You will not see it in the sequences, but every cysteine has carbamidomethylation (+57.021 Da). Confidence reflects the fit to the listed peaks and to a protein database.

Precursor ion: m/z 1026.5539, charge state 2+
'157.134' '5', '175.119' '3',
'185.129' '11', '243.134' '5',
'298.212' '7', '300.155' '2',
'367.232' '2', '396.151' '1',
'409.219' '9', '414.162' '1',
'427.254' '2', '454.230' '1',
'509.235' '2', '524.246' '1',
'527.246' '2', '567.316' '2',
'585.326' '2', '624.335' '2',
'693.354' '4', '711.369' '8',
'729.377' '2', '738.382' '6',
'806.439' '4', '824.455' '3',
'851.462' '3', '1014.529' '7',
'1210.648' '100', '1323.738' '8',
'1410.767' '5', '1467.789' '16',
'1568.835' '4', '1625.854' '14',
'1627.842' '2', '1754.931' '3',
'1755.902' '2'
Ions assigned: 175.12 y1 +R | 409.22 y3 +AY | 524.25 y4 +D | 738.38 y6 +TL | 851.46 y7 +I | 1014.53 y8 +Y | 1210.65 y10 +PV | 1323.74 y11 +I | 1410.77 y12 +S | 1467.79 y13 +G | 1568.84 y14 +T | 1625.85 y15 +G | 185.13 b2 +AL | 298.21 b3 +L | 427.25 b4 +E | 585.33 b6 +GT | 729.38 b8 +GS | 567.32 b6-H2O | 624.34 b7-H2O | 711.37 b8-H2O | 824.46 b9-H2O | 157.13 a2 | 243.13 LE internal | 300.16 LEG internal
Call: ALLEGTGSIPVYITLDAYR (prob. 99%)
PTMs: none
Molecular formula: C94H150N22O29
Share of listed intensity explained: 90%
Cleavages seen: 14 of 18
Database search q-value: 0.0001
Protein: Putative polyketide cyclase/dehydrase (NVIE_027600, A0A060HUD3)
Location: 147-165
Protein's organism: Nitrososphaera viennensis
Neutral mass: 2051.093 Da

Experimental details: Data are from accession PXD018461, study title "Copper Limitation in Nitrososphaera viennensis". The sample originates from Nitrososphaera viennensis EN76. Experimental condition: strain: EN76; material: cells; treatment: copper limitation (TETA chelator); time: 13 days; extract: TRIzol protein extract. Protease for the digest: trypsin. Data acquired on Q Exactive Plus. Where isotope peaks gave a fragment's charge, it was converted to its singly charged m/z.